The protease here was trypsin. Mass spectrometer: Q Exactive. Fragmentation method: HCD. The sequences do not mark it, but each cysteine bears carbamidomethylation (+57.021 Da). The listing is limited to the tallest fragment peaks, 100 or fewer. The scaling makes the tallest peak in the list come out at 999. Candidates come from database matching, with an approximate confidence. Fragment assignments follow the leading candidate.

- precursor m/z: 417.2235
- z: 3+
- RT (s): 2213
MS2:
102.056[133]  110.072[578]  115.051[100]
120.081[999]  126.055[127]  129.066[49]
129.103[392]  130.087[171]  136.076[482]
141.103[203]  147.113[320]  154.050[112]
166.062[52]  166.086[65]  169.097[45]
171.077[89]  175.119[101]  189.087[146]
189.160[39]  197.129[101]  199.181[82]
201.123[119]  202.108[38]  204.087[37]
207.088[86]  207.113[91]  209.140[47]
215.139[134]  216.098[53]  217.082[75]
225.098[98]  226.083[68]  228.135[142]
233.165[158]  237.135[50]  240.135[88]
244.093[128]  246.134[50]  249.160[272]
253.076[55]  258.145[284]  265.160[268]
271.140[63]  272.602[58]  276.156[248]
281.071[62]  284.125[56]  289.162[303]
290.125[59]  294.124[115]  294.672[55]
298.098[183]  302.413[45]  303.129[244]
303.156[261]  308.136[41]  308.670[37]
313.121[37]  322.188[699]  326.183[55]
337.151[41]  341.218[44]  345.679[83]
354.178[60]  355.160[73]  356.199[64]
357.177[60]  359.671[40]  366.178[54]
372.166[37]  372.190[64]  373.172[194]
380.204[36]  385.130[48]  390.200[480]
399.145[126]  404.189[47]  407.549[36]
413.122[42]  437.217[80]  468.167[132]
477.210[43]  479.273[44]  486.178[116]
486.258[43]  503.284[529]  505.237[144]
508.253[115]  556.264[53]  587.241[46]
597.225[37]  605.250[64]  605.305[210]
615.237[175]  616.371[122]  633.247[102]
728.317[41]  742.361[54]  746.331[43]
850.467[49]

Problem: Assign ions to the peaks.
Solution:
y1	175.119
y2	289.162
y3	404.189
y4	505.237
b3	390.200
b4	503.284
b3-H2O	372.190
a1	102.056
a2	215.139
immonium F	120.081

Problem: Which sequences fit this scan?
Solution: EIFIK[GG]TDNR (98%)
Likely also present: TCHSFIINEK/3 at m/z 416.87, with y1 147.113, y2 276.156, b3 399.145, b4 486.178, y5 616.371, b5 633.247, b6 746.331, y7 850.467